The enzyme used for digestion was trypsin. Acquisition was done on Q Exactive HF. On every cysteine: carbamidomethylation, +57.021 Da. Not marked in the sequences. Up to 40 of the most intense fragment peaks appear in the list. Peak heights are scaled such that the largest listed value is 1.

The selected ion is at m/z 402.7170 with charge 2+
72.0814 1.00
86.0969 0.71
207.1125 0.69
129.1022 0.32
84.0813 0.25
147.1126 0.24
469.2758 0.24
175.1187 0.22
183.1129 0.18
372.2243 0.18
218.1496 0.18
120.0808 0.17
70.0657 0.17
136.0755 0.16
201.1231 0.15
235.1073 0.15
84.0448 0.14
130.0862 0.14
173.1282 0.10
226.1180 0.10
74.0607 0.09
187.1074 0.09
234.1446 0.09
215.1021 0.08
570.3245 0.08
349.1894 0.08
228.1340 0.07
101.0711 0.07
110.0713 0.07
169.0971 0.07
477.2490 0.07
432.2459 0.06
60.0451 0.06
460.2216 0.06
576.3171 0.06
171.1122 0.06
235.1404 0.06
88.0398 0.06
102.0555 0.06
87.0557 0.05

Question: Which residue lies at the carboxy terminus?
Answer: Lysine (K)

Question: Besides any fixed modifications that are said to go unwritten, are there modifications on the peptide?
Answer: None to report.

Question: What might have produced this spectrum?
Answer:
#1 SFTPPQK (strong, 95%)

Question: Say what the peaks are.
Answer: 147.1126 y1 +K, 372.2243 y3 +PQ, 469.2758 y4 +P, 235.1404 y4++, 570.3245 y5 +T, 235.1073 b2 +SF, 129.1022 y1-H2O, 130.0862 y1-NH3, 60.0451 a1, 207.1125 a2, 70.0657 immonium P, 74.0607 immonium T, 84.0448 immonium Q-NH3, 84.0813 immonium K-NH3, 101.0711 immonium Q, 120.0808 immonium F

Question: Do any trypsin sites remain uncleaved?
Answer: There are none.

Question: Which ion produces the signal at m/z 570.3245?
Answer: The peak at m/z 570.3245 is y5: the last 5 residues (TPPQK), charge 1+.

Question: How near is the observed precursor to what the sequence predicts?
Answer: By calculation the m/z is 402.7162, which means an error of +2.1 ppm.